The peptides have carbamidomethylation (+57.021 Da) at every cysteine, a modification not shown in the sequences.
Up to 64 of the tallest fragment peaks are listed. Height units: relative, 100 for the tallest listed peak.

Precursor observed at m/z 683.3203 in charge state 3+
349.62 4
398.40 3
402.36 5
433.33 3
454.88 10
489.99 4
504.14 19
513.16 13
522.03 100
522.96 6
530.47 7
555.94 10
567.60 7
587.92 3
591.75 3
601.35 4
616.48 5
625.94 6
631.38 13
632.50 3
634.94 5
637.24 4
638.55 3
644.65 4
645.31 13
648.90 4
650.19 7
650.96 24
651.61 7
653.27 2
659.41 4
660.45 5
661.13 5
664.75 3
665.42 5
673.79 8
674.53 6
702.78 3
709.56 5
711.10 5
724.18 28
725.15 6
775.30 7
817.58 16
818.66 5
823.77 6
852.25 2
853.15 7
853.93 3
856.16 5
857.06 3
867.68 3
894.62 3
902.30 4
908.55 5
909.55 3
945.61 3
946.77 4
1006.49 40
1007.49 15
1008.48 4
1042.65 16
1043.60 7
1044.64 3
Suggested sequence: RT(+79.97)PS(+79.97)PPPLPQWTQGVAR
ID confidence: 0.99
Runners-up: none in contention
Mods: phosphorylation on T2 and phosphorylation on S4
Chemical formula: C85H136N26O29P2
Calculated monoisotopic mass: 2046.9442 Da
Backbone bonds with an ion: 7 of 16
Protein's organism: Mus musculus
Peaks accounted for:
- b(7)-H3PO4++, 398.40
- y(4), 402.36
- b(8)-H3PO4++, 454.88
- b(8)++ or b(4)-H3PO4, 504.14
- y(9)++, 522.03
- y(5), 530.47
- b(10)-H3PO4++, 567.60
- b(5)-H3PO4, 601.35
- y(6), 631.38
- y(6) iso1, 632.50
- precursor-H3PO4+++, 650.96
- b(11)-H3PO4++, 660.45
- b(12)-H3PO4++, 711.10
- y(13)++, 724.18
- y(7), 817.58
- y(7) iso1, 818.66
- b(8)-H3PO4, 908.55
- b(8)-H3PO4 iso1, 909.55
- y(8), 945.61
- b(8), 1006.49
- b(8) iso1, 1007.49
- y(9), 1042.65
- y(9) iso1, 1043.60

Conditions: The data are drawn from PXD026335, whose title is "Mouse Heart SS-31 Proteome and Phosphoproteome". The sample under study is from Mus musculus. Sample details: material: heart; extract: phosphopeptide enrichment (Fe-IMAC); method: LTQ Orbitrap Velos, CID ion trap MS/MS. The proteins underwent trypsin digestion. Fragmentation method: CID. MS2 resolution: low (0.5 m/z tolerance).